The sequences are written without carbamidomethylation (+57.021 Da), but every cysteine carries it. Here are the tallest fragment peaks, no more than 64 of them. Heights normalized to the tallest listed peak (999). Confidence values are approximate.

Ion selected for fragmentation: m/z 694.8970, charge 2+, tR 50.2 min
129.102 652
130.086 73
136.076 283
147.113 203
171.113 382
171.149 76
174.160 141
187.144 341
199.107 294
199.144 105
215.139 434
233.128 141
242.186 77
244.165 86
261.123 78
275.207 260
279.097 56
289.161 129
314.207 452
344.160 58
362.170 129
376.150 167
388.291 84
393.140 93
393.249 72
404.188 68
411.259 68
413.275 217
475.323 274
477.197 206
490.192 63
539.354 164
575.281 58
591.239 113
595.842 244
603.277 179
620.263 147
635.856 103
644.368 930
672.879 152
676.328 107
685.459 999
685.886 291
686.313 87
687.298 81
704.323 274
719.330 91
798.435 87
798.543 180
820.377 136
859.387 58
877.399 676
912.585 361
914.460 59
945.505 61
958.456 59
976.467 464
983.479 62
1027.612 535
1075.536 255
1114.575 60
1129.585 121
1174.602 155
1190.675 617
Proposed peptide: TPYDNLPISLKK, very likely, 90%
PTMs: none
Molecular formula: C64H105N15O19
Calculated monoisotopic mass: 1387.7711 Da
Precursor mass error: +6.0 ppm
Share of listed intensity explained: 66%
Bond coverage: 10 of 11
From protein: Secreted aspartic protease 6 (SAP6, Q5AC08)
Protein positions: 212-223
Organism: Candida albicans
Annotated peaks: y1-H2O+ 129.102; y1-NH3+ 130.086; immonium Y 136.076; y1+ 147.113; a2+ 171.113; b2+ 199.107; internal-PY-CO 233.128; internal-LK 242.186; internal-PY 261.123; y2+ 275.207; internal-YD 279.097; b3-H2O+ 344.160; b3+ 362.170; internal-PYD 376.150; y3+ 388.291; internal-YDN 393.140; internal-LPIS 411.259; y4+ 475.323; b4+ 477.197; internal-PYDN 490.192; internal-PISLK 539.354; b5+ 591.239; y10++ 595.842; internal-PYDNL 603.277; y11-NH3++ 635.856; y11++ 644.368; a6+ 676.328; y6+ 685.459; parent-H2O++ 685.886; b6-H2O+ 686.313; b6-NH3+ 687.298; b6+ 704.323; y7+ 798.543; y8+ 912.585; b8+ 914.460; b9-H2O+ 983.479; y9+ 1027.612; b10+ 1114.575; y10+ 1190.675
Probable second peptide in the scan: TIVVVGTVTDDNR (2+), giving b2+ 215.139; y2+ 289.161; b3+ 314.207; y3+ 404.188; b4+ 413.275; y5+ 620.263; y6+ 719.330; y7+ 820.377; y8+ 877.399; y9+ 976.467; y10+ 1075.536; y11+ 1174.602

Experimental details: Biological source: Candida albicans. Sample conditions: strain: SC5314; material: biofilm-derived extracellular vesicles; medium: RPMI 1640 with HEPES; time: 48 h biofilm growth. Protein cleavage by trypsin. Analysis was carried out on Q Exactive HF.